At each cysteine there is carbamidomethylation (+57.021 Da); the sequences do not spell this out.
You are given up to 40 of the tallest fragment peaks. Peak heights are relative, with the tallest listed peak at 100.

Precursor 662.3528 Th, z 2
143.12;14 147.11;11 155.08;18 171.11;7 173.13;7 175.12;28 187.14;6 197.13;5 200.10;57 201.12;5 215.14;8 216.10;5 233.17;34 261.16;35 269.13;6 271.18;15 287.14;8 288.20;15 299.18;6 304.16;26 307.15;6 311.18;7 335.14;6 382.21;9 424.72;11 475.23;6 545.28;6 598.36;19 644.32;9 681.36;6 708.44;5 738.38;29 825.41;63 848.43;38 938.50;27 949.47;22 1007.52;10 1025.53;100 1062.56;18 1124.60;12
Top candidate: GAAVSLSGTYELR
Probability: 99%
Modifications: none | Monoisotopic mass: 1322.6830 Da | Bond coverage: 8 of 12 | Source protein: Uncharacterized protein (101743598, A0A8R2AMU2) | Residues: 96-108 | Precursor neutral mass: 1322.691 Da
Annotation: 143.12 internal AV-28 | 171.11 internal AV | 173.13 internal SL-28 | 175.12 y1 | 200.10 b3 | 201.12 internal SL | 271.18 y2-17 | 288.20 y2 | 299.18 b4 | 681.36 y5 | 738.38 y6 | 825.41 y7 | 938.50 y8 | 1007.52 y9-18 | 1025.53 y9 | 1124.60 y10

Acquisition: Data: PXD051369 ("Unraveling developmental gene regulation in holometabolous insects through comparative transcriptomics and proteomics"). The material is from Bombyx mori. Sample details: material: whole animal; time: pupa, day 3 post-pupation; stage: pupa. Proteolysis: trypsin. MS/MS on Orbitrap Exploris 480, fragmentation by HCD.